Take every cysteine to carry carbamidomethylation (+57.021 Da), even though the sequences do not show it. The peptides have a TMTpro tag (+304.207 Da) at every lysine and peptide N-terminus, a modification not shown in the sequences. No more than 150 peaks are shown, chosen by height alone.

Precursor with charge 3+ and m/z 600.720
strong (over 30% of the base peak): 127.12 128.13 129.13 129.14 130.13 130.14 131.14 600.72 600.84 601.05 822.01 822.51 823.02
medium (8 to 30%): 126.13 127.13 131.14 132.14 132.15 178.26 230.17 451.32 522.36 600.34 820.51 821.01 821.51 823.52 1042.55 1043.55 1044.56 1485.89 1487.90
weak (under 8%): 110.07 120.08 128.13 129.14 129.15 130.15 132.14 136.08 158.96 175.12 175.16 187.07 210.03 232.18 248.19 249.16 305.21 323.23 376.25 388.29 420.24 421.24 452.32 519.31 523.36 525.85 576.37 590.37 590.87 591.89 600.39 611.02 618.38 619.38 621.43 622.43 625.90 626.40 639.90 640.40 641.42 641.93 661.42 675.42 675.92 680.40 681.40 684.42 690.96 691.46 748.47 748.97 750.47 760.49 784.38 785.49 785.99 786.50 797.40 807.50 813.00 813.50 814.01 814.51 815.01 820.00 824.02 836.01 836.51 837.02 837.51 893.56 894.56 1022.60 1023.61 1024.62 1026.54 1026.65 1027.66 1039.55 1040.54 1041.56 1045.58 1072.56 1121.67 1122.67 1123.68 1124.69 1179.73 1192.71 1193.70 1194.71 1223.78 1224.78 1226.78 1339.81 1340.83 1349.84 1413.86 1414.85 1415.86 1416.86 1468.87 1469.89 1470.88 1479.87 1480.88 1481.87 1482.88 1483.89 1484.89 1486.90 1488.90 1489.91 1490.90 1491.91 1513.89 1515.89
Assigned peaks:
451.32	y1
522.36	y2
621.43	y3
750.47	y4
591.89	y5(2+)
641.42	y6(2+)
690.96	y7(2+)
420.24	b1
519.31	b2
618.38	b3
525.85	b4(2+)
1179.73	b5
590.37	b5(2+)
639.90	b6(2+)
1349.84	b7
675.42	b7(2+)
600.72	precursor(3+)
661.42	internal VKE
760.49	internal VVKE
305.21	intact tag
126.13	reporter ion
127.12	reporter ion
127.13	reporter ion
128.13	reporter ion
128.13	reporter ion
129.13	reporter ion
129.14	reporter ion
129.14	reporter ion
129.15	reporter ion
130.13	reporter ion
130.14	reporter ion
130.15	reporter ion
131.14	reporter ion
131.14	reporter ion
132.14	reporter ion
132.14	reporter ion
132.15	reporter ion
421.24	b1 13C
452.32	y1 13C
523.36	y2 13C
590.87	b5(2+) 13C
601.05	precursor(3+) 13C
619.38	b3 13C
622.43	y3 13C
640.40	b6(2+) 13C
641.93	y6(2+) 13C
675.92	b7(2+) 13C
691.46	y7(2+) 13C
Call: DVVKEVAK, 99%
Modified residues: only the fixed ones | Chemical formula: C63[13C]21H145N13[15N]6O22 | Monoisotopic mass: 1799.1338 Da | Backbone bonds with an ion: 7 of 7 | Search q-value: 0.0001 | Protein match: Proteasome subunit alpha type-3 (Psma3, O70435) | Location: 189-196 | Protein's organism: Mus musculus | Observed mass: 1799.138 Da

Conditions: Sample organism: Mus musculus. Recorded for this sample: material: heart. The proteins underwent trypsin digestion. Instrument and fragmentation method: Orbitrap Fusion Lumos, HCD.